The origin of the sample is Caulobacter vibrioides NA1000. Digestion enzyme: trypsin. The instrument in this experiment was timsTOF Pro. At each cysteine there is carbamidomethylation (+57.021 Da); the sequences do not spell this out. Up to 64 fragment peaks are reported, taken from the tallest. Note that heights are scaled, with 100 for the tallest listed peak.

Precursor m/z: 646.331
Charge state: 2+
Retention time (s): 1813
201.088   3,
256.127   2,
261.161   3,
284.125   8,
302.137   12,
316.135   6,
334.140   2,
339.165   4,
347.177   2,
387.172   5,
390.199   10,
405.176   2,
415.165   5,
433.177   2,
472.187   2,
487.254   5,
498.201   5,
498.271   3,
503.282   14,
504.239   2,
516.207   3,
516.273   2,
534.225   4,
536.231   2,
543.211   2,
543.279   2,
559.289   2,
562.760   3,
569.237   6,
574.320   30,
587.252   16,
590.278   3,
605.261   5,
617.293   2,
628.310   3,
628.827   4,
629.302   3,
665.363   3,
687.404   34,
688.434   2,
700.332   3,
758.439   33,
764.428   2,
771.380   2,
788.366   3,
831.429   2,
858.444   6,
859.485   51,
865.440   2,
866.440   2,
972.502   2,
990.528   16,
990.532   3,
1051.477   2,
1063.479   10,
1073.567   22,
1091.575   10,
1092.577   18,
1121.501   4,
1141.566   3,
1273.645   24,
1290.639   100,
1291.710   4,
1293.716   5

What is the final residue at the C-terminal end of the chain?
Lysine [K].

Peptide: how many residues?
Residues: 13.

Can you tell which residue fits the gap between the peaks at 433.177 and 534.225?
Here the gap is 101.048, a match for threonine (T) with its residue mass of 101.048.

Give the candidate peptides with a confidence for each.
AETMTAIAIEGGK
Confidence: very high
Lower-ranked matches: none

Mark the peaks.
{"b2+": 201.09, "b3-H2O+": 284.13, "b3+": 302.14, "y4+": 390.20, "b4-H2O+": 415.17, "b4+": 433.18, "y10-NH3++": 487.25, "y5+": 503.28, "b5-H2O+": 516.21, "b5+": 534.23, "y6+": 574.32, "b6-H2O+": 587.25, "b6+": 605.26, "y7+": 687.40, "b7-H2O+": 700.33, "y8+": 758.44, "b8-H2O+": 771.38, "y9+": 859.49, "y10+": 990.53, "y11-H2O+": 1073.57, "y11+": 1091.58}